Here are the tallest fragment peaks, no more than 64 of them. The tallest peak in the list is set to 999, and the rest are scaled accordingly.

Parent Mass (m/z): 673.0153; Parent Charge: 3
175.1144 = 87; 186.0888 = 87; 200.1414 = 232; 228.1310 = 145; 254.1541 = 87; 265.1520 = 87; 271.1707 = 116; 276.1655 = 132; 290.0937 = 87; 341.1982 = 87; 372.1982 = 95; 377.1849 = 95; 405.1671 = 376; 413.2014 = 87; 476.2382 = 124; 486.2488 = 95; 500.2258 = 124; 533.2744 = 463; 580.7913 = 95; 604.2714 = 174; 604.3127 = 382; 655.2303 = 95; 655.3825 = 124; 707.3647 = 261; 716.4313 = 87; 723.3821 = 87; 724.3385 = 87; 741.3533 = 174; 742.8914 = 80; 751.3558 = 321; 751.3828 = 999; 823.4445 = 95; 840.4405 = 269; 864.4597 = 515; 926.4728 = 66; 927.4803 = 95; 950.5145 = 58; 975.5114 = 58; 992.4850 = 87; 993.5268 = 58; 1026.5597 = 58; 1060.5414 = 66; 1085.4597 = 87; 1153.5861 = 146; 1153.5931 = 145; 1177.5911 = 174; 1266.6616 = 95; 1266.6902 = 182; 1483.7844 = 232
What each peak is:
* 276.17 = y2 +TR
* 476.24 = y4 +EA
* 533.27 = y5 +G
* 604.31 = y6 +A
* 751.38 = y7 +F
* 864.46 = y8 +L
* 1177.59 = y11 +GQQ
* 228.13 = b2 +NL
* 840.44 = b8
* 1153.59 = b11 +GQQ
* 1266.66 = b12 +L
* 580.79 = y11-NH3 2+
* 724.34 = b7-NH3
* 200.14 = a2
Proposed peptide: NLLDDGLVGQQLFAGEATR
Estimated probability: 0.90
Modified residues: none; Chemical formula: C87H141N25O30; Calculated monoisotopic mass: 2016.0276 Da; Cleavages seen: 8 of 18; Termini: one end was not made by the enzyme

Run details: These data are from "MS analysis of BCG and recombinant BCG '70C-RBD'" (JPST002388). The study checks expression of a recombinant fusion protein (MPB70 C-terminal region with the SARS-CoV-2 spike receptor-binding domain) in Mycobacterium bovis BCG. Culture filtrate and cell lysate of parental BCG and recombinant BCG 70C-RBD were separated by SDS-PAGE, and bands near 40 and 60 kDa were analysed by LC-MS/MS. Sample details: organism: Mycobacterium bovis BCG; medium: Sauton medium; extract: SDS-PAGE gel band, in-gel trypsin digest. The enzyme used for digestion was trypsin. Instrument: TripleTOF 5600.